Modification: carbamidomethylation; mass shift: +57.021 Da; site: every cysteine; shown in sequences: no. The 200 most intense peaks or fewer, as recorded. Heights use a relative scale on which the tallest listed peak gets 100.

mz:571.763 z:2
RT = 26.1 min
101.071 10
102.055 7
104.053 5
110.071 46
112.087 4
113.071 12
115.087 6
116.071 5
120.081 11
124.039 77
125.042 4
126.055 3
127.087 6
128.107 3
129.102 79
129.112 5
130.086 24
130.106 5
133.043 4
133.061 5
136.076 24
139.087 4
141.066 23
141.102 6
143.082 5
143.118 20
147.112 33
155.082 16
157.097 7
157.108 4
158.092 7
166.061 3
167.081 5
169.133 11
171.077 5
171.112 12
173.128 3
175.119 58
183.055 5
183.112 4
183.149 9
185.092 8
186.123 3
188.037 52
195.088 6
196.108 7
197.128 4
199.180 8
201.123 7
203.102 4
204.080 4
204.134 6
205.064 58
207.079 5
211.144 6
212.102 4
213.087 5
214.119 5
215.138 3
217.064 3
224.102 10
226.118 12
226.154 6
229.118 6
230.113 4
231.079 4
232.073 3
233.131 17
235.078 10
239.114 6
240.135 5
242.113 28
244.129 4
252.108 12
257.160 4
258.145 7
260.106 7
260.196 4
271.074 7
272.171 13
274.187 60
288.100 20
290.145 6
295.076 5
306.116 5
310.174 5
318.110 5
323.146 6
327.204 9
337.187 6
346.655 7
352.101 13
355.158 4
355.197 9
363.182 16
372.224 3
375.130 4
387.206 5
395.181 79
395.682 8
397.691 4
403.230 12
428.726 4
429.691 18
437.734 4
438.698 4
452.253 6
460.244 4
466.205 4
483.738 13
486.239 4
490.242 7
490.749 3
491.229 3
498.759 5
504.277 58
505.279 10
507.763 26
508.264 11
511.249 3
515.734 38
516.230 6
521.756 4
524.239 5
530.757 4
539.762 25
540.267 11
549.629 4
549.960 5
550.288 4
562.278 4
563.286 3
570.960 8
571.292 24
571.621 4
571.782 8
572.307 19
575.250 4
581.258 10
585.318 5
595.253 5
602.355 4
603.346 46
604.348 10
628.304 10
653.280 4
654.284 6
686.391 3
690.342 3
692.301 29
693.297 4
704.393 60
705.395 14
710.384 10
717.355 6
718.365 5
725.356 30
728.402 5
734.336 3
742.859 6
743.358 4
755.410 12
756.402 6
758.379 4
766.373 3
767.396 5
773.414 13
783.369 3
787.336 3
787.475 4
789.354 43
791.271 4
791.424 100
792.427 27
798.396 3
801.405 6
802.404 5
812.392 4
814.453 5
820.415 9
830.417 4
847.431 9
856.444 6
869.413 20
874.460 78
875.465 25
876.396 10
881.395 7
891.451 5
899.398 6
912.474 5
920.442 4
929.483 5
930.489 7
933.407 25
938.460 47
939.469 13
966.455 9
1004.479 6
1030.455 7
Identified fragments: 175.12 [y1], 274.19 [y2], 403.23 [y3], 504.28 [y4], 603.35 [y5], 704.39 [y6], 791.42 [y7], 938.46 [y8], 205.06 [b2], 352.10 [b3], 157.11 [y1-H2O], 158.09 [y1-NH3], 257.16 [y2-NH3], 773.41 [y7-H2O], 874.46 [y8-CH4SO], 920.44 [y8-H2O], 141.07 [b2-CH4SO], 288.10 [b3-CH4SO], 375.13 [b4-CH4SO], 575.25 [b6-CH4SO], 539.76 [parent-CH4SO++], 102.06 [immonium E], 104.05 [immonium M], 112.09 [immonium R-NH3], 129.11 [immonium R], 505.28 [y4 13C], 540.27 [parent-CH4SO++ 13C], 604.35 [y5 13C], 705.40 [y6 13C], 792.43 [y7 13C], 875.47 [y8-CH4SO 13C], 939.47 [y8 13C]
Top hit: GM[+15.9949]M[+15.9949]STVTEVR, almost certain, 99%
Elemental formula: C44H79N13O18S2; Calculated monoisotopic mass: 1141.5107 Da; Share of listed intensity explained: 34%; Protein: Proteasome adapter and scaffold protein ECM29 (ECPAS, Q5VYK3); Organism: Homo sapiens; Observed mass: 1141.511 Da; Stretches of unproven order: G1-M2

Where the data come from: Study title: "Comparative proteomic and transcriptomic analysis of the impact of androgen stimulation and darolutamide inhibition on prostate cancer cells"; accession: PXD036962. The specimen is from Homo sapiens. Recorded for this sample: strain: VCaP; material: prostate cancer cell line. Digestion enzyme: trypsin. Mass spectrometer: Q Exactive Plus. Fragmentation method: HCD.